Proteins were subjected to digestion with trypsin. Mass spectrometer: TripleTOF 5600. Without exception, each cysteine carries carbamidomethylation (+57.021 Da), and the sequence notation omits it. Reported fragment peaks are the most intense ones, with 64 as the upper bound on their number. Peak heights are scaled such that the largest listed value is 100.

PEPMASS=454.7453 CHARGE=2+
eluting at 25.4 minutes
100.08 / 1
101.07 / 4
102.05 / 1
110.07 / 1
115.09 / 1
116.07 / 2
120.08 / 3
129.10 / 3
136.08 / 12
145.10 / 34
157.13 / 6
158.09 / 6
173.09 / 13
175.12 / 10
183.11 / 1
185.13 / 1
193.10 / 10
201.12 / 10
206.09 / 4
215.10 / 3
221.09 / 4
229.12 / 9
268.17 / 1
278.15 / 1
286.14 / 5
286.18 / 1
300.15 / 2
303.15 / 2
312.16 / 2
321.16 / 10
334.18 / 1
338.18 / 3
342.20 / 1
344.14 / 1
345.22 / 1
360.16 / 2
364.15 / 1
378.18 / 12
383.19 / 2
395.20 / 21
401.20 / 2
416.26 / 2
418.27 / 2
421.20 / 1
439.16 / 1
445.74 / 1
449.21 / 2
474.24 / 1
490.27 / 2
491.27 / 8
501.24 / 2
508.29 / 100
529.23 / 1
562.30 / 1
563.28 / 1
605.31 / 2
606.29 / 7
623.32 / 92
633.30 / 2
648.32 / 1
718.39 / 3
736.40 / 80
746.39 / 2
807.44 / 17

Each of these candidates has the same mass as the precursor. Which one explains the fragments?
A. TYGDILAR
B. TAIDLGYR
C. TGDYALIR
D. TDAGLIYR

Choice B, TAIDLGYR.

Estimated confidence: 0.99
Peak labels:
  508.29 y(4)
  623.32 y(5)
  736.40 y(6)
  145.10 a(2)
  395.20 y(3)
  807.44 y(7)
  173.09 b(2)
  136.08 imm Y
  378.18 y(3)-NH3
  193.10 internal GY-CO
  201.12 internal ID-CO
  321.16 y(2)-NH3
  175.12 y(1)
  229.12 internal ID
  491.27 y(4)-NH3
  606.29 y(5)-NH3
  158.09 y(1)-NH3
  286.14 internal DLG
  221.09 internal GY
  338.18 y(2)
  718.39 y(6)-H2O
  605.31 y(5)-H2O
  401.20 b(4)
  300.15 internal AID
  449.21 internal DLGY
  312.16 y(5)(2+)
  383.19 b(4)-H2O
  334.18 internal LGY
  342.20 internal IDL
  445.74 p-H2O(2+)
  268.17 b(3)-H2O